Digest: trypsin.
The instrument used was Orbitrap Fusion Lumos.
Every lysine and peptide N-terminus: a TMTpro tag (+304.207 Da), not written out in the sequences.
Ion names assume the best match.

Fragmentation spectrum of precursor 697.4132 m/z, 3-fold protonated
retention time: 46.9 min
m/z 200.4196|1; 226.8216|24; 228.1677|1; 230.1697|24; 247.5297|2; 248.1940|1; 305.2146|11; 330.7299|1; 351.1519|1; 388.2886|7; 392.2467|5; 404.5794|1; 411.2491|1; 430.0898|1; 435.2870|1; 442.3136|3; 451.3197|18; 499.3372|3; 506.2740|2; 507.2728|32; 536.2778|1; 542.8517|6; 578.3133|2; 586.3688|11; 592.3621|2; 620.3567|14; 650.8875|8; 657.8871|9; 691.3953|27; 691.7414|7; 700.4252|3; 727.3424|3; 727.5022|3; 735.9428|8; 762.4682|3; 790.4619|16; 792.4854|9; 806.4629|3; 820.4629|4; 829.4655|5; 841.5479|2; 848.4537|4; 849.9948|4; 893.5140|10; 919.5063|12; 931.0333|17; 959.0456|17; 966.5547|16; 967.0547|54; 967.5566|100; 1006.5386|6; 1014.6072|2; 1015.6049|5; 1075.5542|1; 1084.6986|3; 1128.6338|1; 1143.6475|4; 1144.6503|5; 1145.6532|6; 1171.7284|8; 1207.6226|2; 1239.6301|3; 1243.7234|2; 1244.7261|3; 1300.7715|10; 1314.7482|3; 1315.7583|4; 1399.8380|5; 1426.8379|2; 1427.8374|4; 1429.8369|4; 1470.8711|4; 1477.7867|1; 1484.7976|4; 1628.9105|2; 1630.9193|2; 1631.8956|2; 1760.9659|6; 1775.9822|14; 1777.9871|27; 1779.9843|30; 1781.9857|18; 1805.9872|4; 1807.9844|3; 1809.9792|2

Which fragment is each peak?
451.3197 y1 +K | 442.3136 y2^2 +K | 499.3372 y3^2 +N | 1084.6986 y4 +S | 542.8517 y4^2 | 1171.7284 y5 +S | 586.3688 y5^2 | 1300.7715 y6 +E | 650.8875 y6^2 | 1399.8380 y7 +V | 700.4252 y7^2 | 1470.8711 y8 +A | 735.9428 y8^2 | 792.4854 y9^2 +I | 849.9948 y10^2 +D | 392.2467 b1 +S | 507.2728 b2 +D | 620.3567 b3 +I | 691.3953 b4 +A | 790.4619 b5 +V | 919.5063 b6 +E | 1006.5386 b7 +S | 1207.6226 b9 +SN | 820.4629 b10^2 +K | 1075.5542 b8-H2O | 592.3621 a3 | 762.4682 a5 | 691.7414 p-NH3^3 | 305.2146 tag ion

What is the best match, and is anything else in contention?
SDIAVESSNKK, 0.99

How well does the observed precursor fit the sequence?
From the calculated m/z, 697.4140, an error of -1.1 ppm follows.

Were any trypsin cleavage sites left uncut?
Yes, 1; the enzyme did not cut after K10.

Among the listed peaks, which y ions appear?
y1, y2, y3, y4, y5, y6, y7, y8, y9 and y10.